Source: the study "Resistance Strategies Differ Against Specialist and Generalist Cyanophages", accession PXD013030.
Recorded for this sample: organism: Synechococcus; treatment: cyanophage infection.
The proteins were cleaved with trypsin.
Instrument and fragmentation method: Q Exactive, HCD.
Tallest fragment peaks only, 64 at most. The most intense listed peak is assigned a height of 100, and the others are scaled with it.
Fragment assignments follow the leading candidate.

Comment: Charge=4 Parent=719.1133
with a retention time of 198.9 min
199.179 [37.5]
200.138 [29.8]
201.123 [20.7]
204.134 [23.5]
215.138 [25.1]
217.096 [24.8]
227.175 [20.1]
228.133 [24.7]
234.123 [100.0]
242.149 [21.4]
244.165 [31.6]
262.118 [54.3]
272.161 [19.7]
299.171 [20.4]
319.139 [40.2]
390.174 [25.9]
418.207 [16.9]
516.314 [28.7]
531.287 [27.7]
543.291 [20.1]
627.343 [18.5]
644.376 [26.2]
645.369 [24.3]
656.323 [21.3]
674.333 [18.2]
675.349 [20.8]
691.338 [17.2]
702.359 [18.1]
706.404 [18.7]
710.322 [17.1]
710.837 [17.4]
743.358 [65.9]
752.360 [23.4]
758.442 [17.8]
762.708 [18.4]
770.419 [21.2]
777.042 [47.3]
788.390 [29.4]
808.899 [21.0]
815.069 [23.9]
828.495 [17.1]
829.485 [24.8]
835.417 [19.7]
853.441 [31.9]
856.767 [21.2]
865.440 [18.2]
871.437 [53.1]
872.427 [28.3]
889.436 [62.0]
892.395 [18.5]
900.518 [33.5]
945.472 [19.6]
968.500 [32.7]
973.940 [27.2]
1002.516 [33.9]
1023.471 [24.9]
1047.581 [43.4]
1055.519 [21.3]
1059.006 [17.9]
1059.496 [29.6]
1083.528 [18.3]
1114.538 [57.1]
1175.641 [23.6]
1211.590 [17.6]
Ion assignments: 204.134 is y2, 228.133 is internal GVA, 234.123 is a2, 262.118 is b2, 299.171 is internal LQG, 319.139 is b3, 516.314 is y5, 627.343 is y6-17, 644.376 is y6, 743.358 is y20^3, 777.042 is y21^3, 828.495 is y8, 871.437 is y24^3, 872.427 is y16-17^2, 968.500 is b9-17, 973.940 is b17^2, 1023.471 is b18^2, 1059.006 is b19^2, 1114.538 is y20^2
Proposed peptides:
1) NFGLLTPIEQHHAETYGVALQALQGK + a potassium ion in place of a proton (+37.956 Da) (site open) (low, 40%)